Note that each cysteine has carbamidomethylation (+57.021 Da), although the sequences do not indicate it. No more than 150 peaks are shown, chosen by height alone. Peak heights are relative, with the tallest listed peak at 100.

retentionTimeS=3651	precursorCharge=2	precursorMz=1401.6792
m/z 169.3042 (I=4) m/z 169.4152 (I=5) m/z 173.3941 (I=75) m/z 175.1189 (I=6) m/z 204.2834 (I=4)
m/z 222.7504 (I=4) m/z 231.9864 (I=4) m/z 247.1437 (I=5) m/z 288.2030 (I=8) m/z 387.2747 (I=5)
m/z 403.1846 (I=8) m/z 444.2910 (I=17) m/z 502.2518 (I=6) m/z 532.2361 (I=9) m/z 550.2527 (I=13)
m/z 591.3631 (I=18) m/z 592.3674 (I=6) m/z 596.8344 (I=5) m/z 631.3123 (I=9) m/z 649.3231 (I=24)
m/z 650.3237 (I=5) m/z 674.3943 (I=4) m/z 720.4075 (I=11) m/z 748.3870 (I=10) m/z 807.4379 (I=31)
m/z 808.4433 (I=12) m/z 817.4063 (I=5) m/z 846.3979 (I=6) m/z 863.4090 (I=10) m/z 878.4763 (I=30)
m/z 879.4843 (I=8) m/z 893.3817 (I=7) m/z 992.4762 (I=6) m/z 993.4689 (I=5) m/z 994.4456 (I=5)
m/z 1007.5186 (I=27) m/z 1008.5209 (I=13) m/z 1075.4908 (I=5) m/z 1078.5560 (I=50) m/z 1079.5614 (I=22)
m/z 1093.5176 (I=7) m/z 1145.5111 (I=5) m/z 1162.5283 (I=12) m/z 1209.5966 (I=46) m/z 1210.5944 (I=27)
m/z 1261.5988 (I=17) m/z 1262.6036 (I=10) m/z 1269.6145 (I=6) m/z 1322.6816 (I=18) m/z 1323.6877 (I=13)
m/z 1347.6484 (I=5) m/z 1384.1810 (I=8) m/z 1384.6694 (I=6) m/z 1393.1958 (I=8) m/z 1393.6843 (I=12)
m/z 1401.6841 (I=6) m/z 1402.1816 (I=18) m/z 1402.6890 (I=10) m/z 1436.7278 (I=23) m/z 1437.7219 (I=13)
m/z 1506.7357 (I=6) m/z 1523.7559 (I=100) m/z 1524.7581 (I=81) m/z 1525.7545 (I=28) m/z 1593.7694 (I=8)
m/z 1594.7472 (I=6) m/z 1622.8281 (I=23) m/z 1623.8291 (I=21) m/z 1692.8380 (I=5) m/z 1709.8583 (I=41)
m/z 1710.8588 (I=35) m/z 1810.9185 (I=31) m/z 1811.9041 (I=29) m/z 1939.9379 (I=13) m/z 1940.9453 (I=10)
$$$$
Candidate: FVSTDVVDETSVSNLMAEASEFGVIR 0.99
Modified residues: none; Theoretical neutral mass: 2801.3429 Da; Explained intensity: 82%; Cleavages seen: 22 of 25; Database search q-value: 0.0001; Species: Ferrimicrobium acidiphilum; Neutral mass: 2801.344 Da
Interpreted peaks:
175.1189  y1
247.1437  b2
288.2030  y2
387.2747  y3
403.1846  internal VSTD
444.2910  y4
532.2361  b5-H2O
550.2527  b5
591.3631  y5
592.3674  y5 13C
631.3123  b6-H2O
649.3231  b6
650.3237  b6 13C
720.4075  y6
748.3870  b7
807.4379  y7
808.4433  y7 13C
863.4090  b8
878.4763  y8
879.4843  y8 13C
1007.5186  y9
1008.5209  y9 13C
1075.4908  b10-H2O
1078.5560  y10
1079.5614  y10 13C
1093.5176  b10
1162.5283  b11-H2O
1209.5966  y11
1210.5944  y11 13C
1261.5988  b12-H2O
1262.6036  b12-H2O 13C
1269.6145  y24-H2O++
1322.6816  y12
1323.6877  y12 13C
1401.6841  precursor++
1402.1816  precursor++ 13C
1402.6890  precursor++ 13C2
1436.7278  y13
1437.7219  y13 13C
1506.7357  y14-NH3
1523.7559  y14
1524.7581  y14 13C
1525.7545  y14 13C2
1593.7694  b15
1622.8281  y15
1623.8291  y15 13C
1692.8380  y16-NH3
1709.8583  y16
1710.8588  y16 13C
1810.9185  y17
1939.9379  y18
1940.9453  y18 13C

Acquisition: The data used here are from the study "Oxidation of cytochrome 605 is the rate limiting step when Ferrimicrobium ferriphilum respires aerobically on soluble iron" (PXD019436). The sample material stems from Ferrimicrobium acidiphilum DSM 19497. Recorded for this sample: run type: fraction series; strain: DSM 19497; material: cells; fraction: basic reverse phase fraction 12. The proteins underwent trypsin digestion. Data were collected with HCD fragmentation on Orbitrap Fusion.